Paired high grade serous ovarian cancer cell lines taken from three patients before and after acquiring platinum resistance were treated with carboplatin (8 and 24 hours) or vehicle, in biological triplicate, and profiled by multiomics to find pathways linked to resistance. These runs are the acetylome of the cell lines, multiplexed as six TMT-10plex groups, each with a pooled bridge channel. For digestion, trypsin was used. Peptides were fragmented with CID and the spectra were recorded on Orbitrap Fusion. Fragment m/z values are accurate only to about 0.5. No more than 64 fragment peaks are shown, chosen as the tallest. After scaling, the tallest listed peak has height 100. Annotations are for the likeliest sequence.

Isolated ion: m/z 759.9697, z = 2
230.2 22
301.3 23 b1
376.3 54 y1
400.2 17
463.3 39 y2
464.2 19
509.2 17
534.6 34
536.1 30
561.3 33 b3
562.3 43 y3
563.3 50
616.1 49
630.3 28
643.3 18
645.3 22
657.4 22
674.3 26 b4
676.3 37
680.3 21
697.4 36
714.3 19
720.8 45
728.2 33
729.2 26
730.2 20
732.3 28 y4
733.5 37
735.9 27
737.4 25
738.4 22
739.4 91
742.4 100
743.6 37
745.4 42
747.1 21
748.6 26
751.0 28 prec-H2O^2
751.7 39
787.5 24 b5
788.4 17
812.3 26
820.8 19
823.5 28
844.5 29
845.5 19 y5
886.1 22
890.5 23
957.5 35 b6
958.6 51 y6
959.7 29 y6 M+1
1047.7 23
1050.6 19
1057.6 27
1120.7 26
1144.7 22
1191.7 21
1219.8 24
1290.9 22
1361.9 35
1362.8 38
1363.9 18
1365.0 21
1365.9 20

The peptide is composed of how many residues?
9 residues long.

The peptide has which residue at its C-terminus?
Lysine (K)

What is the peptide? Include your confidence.
(+229.16)-AMELLK(+42.01)VSK(+229.16)
Confidence in the match: firm, 99%

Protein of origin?
Large ribosomal subunit protein eL36 (RPL36, Q9Y3U8), residues 57 to 65.

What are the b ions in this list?
b1, b3, b4, b5 and b6.

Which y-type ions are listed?
y1, y2, y3, y4, y5 and y6.

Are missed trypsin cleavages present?
Missed cleavages: none.